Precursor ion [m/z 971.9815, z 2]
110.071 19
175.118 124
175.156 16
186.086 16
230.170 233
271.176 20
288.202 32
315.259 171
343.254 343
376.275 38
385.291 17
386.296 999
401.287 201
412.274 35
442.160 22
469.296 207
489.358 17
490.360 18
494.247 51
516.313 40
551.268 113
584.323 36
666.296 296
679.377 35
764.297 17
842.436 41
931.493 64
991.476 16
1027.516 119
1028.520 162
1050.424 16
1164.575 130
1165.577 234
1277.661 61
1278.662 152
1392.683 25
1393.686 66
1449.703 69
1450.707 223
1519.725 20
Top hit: (tmt)-IC(triox)GDIHGQYYDLLR
Reliability: 90%
Chemical formula: C82[13C]4H132N21[15N]O27S | Calculated mass: 1941.9458 Da | Mass error: +1.4 ppm | Intensity explained: 48% | Backbone bonds with an ion: 12 of 13 | Precursor neutral mass: 1941.948 Da
Ions assigned: 110.071 = imm(H); 175.118 = y1; 186.086 = int GQ; 230.170 = tag ion; 271.176 = y2-NH3; 288.202 = y2; 315.259 = a1; 343.254 = b1; 401.287 = y3; 442.160 = int YYD; 494.247 = b2; 516.313 = y4; 551.268 = b3; 666.296 = b4; 679.377 = y5; 842.436 = y6; 1027.516 = y8; 1164.575 = y9; 1277.661 = y10; 1392.683 = y11; 1449.703 = y12

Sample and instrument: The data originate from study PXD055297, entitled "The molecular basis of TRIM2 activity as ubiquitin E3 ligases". Species in the dataset: Homo sapiens and Mus musculus. The sample: method: TMT isobaric labelling, high pH reversed-phase fractionation, nanoLC-MS/MS DDA; fraction: fraction 11. The proteins underwent trypsin digestion. Fragmentation was done with HCD.